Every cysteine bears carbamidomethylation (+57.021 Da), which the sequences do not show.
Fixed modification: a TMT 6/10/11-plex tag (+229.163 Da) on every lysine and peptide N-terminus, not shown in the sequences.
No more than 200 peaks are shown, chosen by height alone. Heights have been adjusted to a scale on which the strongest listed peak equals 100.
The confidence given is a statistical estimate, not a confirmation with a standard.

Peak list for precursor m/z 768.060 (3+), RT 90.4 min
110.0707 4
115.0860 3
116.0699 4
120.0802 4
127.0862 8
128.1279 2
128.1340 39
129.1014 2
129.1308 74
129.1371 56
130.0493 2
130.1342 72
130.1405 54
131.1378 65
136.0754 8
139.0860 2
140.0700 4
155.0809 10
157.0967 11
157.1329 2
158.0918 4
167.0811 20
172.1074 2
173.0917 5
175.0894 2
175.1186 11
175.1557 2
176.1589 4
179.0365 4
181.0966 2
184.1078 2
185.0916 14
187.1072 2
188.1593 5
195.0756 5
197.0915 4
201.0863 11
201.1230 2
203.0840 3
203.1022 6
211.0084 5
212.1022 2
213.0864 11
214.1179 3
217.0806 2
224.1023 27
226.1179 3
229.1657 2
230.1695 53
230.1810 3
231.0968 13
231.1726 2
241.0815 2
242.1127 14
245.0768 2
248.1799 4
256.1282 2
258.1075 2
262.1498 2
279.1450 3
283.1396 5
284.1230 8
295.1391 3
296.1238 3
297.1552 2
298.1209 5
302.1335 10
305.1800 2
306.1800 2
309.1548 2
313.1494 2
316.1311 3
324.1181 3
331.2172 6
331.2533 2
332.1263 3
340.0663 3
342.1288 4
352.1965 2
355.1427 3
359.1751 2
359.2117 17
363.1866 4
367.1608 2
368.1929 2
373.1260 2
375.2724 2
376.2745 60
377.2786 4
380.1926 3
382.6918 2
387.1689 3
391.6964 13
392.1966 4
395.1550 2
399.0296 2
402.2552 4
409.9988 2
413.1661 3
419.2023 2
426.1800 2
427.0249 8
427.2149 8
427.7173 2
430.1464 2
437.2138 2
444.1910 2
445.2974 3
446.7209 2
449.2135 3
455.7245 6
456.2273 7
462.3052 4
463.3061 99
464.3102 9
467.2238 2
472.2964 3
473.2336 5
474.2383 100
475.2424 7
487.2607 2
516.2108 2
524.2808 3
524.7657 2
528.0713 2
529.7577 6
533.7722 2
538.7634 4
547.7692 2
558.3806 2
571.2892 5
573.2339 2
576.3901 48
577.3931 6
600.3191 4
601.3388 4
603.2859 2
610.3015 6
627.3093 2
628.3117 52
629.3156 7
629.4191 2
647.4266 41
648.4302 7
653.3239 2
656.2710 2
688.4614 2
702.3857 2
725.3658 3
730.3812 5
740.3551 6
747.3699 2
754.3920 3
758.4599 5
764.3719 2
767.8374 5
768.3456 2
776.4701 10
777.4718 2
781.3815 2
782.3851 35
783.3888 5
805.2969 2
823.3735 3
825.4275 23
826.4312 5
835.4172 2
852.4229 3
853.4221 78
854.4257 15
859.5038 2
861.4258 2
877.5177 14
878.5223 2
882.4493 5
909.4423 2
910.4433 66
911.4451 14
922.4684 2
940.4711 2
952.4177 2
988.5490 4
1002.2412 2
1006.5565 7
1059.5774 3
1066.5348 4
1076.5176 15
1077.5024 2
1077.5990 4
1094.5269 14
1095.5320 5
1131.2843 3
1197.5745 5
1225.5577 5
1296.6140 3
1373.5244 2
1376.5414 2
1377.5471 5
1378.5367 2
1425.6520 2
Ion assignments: 376.2745 y(1) +K; 463.3061 y(2) +S; 576.3901 y(3) +L; 647.4266 y(4) +A; 776.4701 y(5) +E; 877.5177 y(6) +T; 1006.5565 y(7) +E; 1077.5990 y(8) +A; 359.2117 b(1) +E; 474.2383 b(2) +D; 571.2892 b(3) +P; 628.3117 b(4) +G; 725.3658 b(5) +P; 782.3851 b(6) +G; 853.4221 b(7) +A; 910.4433 b(8) +G; 1094.5269 b(10) +PS; 1225.5577 b(11) +M; 1296.6140 b(12) +A; 1425.6520 b(13) +E; 445.2974 y(2)-H2O; 558.3806 y(3)-H2O; 629.4191 y(4)-H2O; 758.4599 y(5)-H2O; 859.5038 y(6)-H2O; 988.5490 y(7)-H2O; 1059.5774 y(8)-H2O; 456.2273 b(2)-H2O; 610.3015 b(4)-H2O; 764.3719 b(6)-H2O; 835.4172 b(7)-H2O; 1076.5176 b(10)-H2O; 331.2172 a(1); 600.3191 a(4); 754.3920 a(6); 825.4275 a(7); 882.4493 a(8); 1066.5348 a(10); 1197.5745 a(11); 127.0862 internal PG-CO; 155.0809 internal PG; 157.0967 internal PS-CO; 167.0811 internal PS-H2O; 173.0917 internal AE-CO; 175.0894 internal MA-CO; 185.0916 internal PS; 201.0863 internal AE; 201.1230 internal LS; 203.0840 internal MA; 203.1022 internal ET-CO; 212.1022 internal GPG; 213.0864 internal DP; 224.1023 internal GPS-H2O; 226.1179 internal PGA; 231.0968 internal ET; 242.1127 internal GPS; 283.1396 internal GPGA; 284.1230 internal AET-H2O; 298.1209 internal PSM-H2O; 302.1335 internal AET; 309.1548 internal PGPG; 313.1494 internal AGPS; 316.1311 internal PSM; 332.1263 internal MAE; 367.1608 internal DPGP; 380.1926 internal PGPGA; 387.1689 internal PSMA; 437.2138 internal PGPGAG; 467.2238 internal PGAGPS; 516.2108 internal PSMAE; 230.1695 tag ion; 128.1279 reporter; 128.1340 reporter; 129.1308 reporter; 129.1371 reporter; 130.1342 reporter; 130.1405 reporter; 131.1378 reporter; 231.1726 tag ion iso1; 377.2786 y(1) iso1; 464.3102 y(2) iso1; 475.2424 b(2) iso1; 577.3931 y(3) iso1; 629.3156 b(4) iso1; 648.4302 y(4) iso1; 777.4718 y(5) iso1; 783.3888 b(6) iso1; 826.4312 a(7) iso1; 854.4257 b(7) iso1; 878.5223 y(6) iso1; 911.4451 b(8) iso1; 1095.5320 b(10) iso1
Possible sequences:
1) EDPGPGAGPSMAETEALSK	99%
Modifications: only the fixed ones
Calculated monoisotopic mass: 2301.1564 Da
Intensity explained: 82%
Backbone bonds with an ion: 17 of 18
Protein: Isoform 3 of Protein HTATIP2 (HTATIP2, Q9BUP3-3)
Position in protein: 25-43

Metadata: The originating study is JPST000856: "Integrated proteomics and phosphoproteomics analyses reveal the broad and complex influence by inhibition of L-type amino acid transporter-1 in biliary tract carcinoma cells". The sample derives from Homo sapiens. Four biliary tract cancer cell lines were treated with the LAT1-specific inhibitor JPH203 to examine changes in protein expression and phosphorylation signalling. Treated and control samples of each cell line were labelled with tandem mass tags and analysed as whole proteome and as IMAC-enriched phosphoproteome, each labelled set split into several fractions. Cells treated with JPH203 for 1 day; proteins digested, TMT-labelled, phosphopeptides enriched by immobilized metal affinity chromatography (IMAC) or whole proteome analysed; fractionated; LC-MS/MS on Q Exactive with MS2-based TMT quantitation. The peptides result from digestion with trypsin. The instrument used was Q Exactive.